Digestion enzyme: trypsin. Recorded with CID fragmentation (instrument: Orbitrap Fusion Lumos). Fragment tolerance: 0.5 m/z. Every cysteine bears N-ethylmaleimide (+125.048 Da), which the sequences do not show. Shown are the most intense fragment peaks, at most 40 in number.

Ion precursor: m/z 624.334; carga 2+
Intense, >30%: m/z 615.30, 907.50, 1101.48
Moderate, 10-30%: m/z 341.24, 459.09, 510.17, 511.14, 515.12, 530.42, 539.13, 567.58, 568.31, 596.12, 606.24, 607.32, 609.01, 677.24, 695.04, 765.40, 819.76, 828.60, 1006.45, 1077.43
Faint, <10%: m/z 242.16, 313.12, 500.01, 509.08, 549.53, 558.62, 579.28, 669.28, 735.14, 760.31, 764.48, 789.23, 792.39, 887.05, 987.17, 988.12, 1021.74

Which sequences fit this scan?
1) GIAVDDFAQAIK - 0.99

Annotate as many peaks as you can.
m/z 459.09: y4
m/z 677.24: y6
m/z 792.39: y7
m/z 907.50: y8
m/z 1006.45: y9
m/z 1077.43: y10
m/z 539.13: y10 2+
m/z 596.12: y11 2+
m/z 341.24: b4
m/z 789.23: b8
m/z 1101.48: b11
m/z 242.16: b3 or y2-H2O
m/z 530.42: y5 or y10-H2O 2+
m/z 615.30: prec-H2O 2+

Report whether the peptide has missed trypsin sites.
Zero missed sites.

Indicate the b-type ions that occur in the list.
b4, b8 and b11.